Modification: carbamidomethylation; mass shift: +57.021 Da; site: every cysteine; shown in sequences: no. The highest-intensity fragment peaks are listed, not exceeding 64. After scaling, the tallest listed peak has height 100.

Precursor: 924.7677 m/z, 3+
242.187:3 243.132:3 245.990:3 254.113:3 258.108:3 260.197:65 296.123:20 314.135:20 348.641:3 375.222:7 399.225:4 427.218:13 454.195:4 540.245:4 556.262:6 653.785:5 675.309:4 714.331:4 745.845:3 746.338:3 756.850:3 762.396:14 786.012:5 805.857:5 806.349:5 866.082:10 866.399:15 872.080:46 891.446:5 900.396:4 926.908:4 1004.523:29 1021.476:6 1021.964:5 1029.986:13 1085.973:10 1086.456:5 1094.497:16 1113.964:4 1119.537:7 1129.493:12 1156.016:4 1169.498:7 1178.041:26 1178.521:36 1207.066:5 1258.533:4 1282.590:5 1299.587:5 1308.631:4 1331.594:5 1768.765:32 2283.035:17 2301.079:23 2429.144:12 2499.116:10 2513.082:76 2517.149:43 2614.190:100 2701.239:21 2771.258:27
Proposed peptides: unknown
Measured neutral mass: 2771.281 Da

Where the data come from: The origin of the sample is Verticillium dahliae JR2. The study characterises the four velvet proteins of the plant-pathogenic fungus Verticillium dahliae (Vel1, Vel2, Vel3, Vos1) in development, secondary metabolism and tomato infection. For the proteomics part, GFP-tagged velvet proteins were affinity-purified from vegetative mycelium with GFP-Trap beads and compared with free GFP and wild-type controls to find interaction partners. Digestion was done with trypsin. Spectra from Q Exactive HF. Note that fragments of known charge are reported as if singly charged.